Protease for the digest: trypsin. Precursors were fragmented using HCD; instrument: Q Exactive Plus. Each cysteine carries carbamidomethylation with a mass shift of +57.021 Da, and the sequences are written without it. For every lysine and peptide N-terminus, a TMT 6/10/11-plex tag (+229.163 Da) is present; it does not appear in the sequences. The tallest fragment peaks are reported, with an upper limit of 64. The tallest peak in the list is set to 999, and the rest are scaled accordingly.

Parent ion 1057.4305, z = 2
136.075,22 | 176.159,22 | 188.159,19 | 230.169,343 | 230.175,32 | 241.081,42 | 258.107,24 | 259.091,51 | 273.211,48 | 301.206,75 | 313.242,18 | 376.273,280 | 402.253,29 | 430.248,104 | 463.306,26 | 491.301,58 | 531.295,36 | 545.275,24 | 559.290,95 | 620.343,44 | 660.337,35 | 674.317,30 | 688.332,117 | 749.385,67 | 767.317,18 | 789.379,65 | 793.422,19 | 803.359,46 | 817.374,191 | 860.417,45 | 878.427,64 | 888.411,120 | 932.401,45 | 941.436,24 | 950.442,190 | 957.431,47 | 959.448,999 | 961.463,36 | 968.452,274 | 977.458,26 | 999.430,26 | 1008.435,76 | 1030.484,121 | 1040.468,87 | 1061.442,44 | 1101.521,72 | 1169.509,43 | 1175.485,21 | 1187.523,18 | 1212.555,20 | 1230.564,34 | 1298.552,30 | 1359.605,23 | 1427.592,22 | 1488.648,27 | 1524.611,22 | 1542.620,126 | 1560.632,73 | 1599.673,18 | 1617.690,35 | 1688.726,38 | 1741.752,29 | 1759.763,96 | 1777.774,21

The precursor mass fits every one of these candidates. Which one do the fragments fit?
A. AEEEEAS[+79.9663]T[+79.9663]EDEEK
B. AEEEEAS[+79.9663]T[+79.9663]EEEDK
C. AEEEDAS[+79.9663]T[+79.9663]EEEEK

The answer is B. b and y ions matched to peaks: 9 for A, 11 for B and 6 for C.

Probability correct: 0.99
Annotated peaks: {"230.169": "tag ion", "376.273": "y1", "817.374": "b5", "888.411": "b6", "688.332": "b4", "430.248": "b2", "559.290": "b3", "1008.435": "prec-H3PO4^2+", "301.206": "b1", "749.385": "y4", "789.379": "a5", "878.427": "y5", "491.301": "y2", "273.211": "a1", "957.431": "b7-H3PO4", "860.417": "y5-H2O", "620.343": "y3", "961.463": "y6-H3PO4", "531.295": "a3", "660.337": "a4", "402.253": "a2"}